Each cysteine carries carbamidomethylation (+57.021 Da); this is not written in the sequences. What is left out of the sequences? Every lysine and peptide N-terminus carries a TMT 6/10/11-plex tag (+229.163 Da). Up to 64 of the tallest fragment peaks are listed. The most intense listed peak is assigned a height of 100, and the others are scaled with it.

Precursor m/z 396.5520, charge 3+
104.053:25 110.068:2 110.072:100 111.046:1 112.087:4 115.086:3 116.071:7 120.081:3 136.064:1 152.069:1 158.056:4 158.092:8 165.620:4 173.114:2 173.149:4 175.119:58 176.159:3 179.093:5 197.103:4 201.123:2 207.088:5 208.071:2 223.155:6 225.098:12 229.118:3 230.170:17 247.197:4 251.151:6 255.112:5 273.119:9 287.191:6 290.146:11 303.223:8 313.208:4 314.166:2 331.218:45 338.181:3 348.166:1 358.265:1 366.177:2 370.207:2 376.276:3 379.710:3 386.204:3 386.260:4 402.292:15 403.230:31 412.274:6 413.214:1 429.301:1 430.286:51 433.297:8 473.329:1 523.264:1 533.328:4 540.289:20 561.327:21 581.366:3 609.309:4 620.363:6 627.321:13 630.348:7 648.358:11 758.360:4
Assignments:
175.119	y_1
290.146	y_2
403.230	y_3
540.289	y_4
627.321	y_5
314.166	y_5^2+
758.360	y_6
331.218	b_1
430.286	b_2
561.327	b_3
648.358	b_4
158.092	y_1-NH3
273.119	y_2-NH3
386.204	y_3-NH3
523.264	y_4-NH3
609.309	y_5-H2O
412.274	b_2-H2O
630.348	b_4-H2O
303.223	a_1
402.292	a_2
533.328	a_3
620.363	a_4
197.103	internal SH-CO
201.123	internal LD-CO
207.088	internal SH-H2O
223.155	internal HL-CO
225.098	internal SH
229.118	internal LD
251.151	internal HL
338.181	internal SHL
366.177	internal HLD
104.053	immonium M
110.072	immonium H
112.087	immonium R-NH3
230.170	cleaved tag
Peptide matches:
#1 TVMSHLDR	confident, 99%
Molecular formula: C47[13C]4H87N14[15N]O15S | Theoretical neutral mass: 1186.6331 Da | Precursor mass error: +0.9 ppm | Cleavages seen: 7 of 7 | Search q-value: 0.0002 | Source protein: N-acetyltaurine hydrolase (PTER, Q96BW5) | Residues: 226-233 | Organism: Homo sapiens | Observed mass: 1186.634 Da

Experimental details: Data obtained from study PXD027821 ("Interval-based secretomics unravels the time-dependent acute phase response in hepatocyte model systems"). The analysed material came from Homo sapiens. Sample details: material: secretome (cell culture supernatant). enzyme=trypsin. Note that the instrument was Q Exactive.